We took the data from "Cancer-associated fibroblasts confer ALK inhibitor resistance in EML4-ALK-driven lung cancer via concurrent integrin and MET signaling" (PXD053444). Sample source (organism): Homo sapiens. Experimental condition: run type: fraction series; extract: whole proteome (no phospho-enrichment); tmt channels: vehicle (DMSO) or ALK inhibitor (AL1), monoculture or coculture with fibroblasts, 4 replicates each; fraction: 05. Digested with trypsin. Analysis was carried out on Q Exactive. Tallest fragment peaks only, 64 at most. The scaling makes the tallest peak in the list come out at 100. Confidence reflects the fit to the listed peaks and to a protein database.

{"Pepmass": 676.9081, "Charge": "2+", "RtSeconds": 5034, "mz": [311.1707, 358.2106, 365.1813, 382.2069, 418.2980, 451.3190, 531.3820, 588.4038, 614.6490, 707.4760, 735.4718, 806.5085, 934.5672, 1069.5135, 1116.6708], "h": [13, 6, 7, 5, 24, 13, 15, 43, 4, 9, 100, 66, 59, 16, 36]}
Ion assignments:
418.2980: b1 +(tmtpro)-L
531.3820: b2 +I
588.4038: b3 +G
735.4718: b4 +F
806.5085: b5 +A
934.5672: b6 +Q
1116.6708: b8-H2O
707.4760: a4
Interpretation: (tmtpro)-LIGFAQLSIS (prob. 0.99)
Calculated mass: 1351.8036 Da
Explained intensity: 85%
Bond coverage: 6 of 9
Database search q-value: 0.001
Protein match: Serine/threonine-protein kinase OSR1 (OXSR1, O95747)
Organism: Homo sapiens
Residues the ladder does not order: L7-S10